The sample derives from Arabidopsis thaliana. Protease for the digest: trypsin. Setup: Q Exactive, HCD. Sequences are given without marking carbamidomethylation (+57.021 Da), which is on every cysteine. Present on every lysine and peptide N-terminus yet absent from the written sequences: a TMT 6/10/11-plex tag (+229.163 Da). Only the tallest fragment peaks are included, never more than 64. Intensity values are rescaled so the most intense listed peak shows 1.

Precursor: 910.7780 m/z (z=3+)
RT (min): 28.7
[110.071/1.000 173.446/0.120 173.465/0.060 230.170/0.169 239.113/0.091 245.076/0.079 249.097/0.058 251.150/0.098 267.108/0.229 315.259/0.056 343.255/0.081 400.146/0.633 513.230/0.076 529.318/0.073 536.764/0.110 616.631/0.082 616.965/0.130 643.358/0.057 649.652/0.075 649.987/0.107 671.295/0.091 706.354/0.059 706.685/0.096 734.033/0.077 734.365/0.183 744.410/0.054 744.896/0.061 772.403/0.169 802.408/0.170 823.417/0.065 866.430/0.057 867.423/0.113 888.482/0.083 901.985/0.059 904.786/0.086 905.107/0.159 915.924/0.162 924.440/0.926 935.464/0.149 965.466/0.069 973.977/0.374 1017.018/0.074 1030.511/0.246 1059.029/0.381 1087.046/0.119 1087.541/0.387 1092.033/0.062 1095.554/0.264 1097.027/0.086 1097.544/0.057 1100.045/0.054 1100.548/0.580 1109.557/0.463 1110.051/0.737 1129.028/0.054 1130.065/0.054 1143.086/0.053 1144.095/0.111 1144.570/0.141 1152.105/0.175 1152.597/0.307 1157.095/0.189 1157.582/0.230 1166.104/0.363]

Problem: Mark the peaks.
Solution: y3+ = 400.146 | y4+ = 513.230 | y6+ = 671.295 | b1+ = 343.255 | b3+ = 529.318 | b4+ = 643.358 | b5+ = 772.403 | b6+ = 935.464 | b7++ = 536.764 | b10++ = 744.896 | b11++ = 802.408 | b13++ = 924.440 | b14++ = 973.977 | b15++ = 1030.511 | b16++ = 1059.029 | b17++ = 1109.557 | b18++ = 1166.104 | y2-H2O+ = 245.076 | b13-NH3++ = 915.924 | b14-NH3++ = 965.466 | b17-H2O++ = 1100.548 | b18-H2O++ = 1157.095 | b18-NH3++ = 1157.582 | a1+ = 315.259 | a5+ = 744.410 | parent-H2O+++ = 904.786 | parent-NH3+++ = 905.107 | int(HE-CO) = 239.113 | int(HE-H2O) = 249.097 | int(HL) = 251.150 | int(HE) = 267.108 | imm H = 110.071 | intact tag = 230.170 | b17++ isotope = 1110.051

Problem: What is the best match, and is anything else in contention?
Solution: LGENEYHLFRDEDVLGTLHED (confidence 99%)

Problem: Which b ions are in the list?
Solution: b1, b3, b4, b5, b6, b7, b10, b11, b13, b14, b15, b16, b17 and b18.

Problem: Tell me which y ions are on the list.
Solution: y3, y4 and y6.